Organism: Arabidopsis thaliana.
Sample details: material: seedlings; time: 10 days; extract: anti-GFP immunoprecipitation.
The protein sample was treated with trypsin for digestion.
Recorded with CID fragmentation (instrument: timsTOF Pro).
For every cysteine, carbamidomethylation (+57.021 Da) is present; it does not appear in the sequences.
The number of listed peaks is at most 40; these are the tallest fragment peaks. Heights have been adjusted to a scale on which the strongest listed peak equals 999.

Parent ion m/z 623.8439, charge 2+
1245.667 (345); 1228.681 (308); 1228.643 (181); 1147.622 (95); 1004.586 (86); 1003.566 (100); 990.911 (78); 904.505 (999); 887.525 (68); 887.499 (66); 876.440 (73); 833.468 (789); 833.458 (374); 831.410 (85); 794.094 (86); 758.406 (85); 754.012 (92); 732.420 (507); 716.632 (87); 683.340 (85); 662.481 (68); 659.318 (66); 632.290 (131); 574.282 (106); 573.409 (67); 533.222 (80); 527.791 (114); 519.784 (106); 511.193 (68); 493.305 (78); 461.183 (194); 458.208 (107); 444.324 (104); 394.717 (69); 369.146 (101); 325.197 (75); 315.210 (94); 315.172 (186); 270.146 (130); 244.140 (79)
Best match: VGSVATCQAIIK - high, 99%
Calculated mass: 1245.6751 Da | Mass error: -1.5 ppm | Matched intensity: 39% | Backbone bonds with an ion: 6 of 11 | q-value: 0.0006 | Precursor neutral mass: 1245.673 Da | Order taken from the database: G2-S3, C7-Q8, A9-K12
Identified fragments: 315.172 is internal GSVA; 444.324 is y4; 461.183 is internal ATCQ; 732.420 is y6; 833.458 is y7; 904.505 is y8; 1003.566 is y9; 1147.622 is y11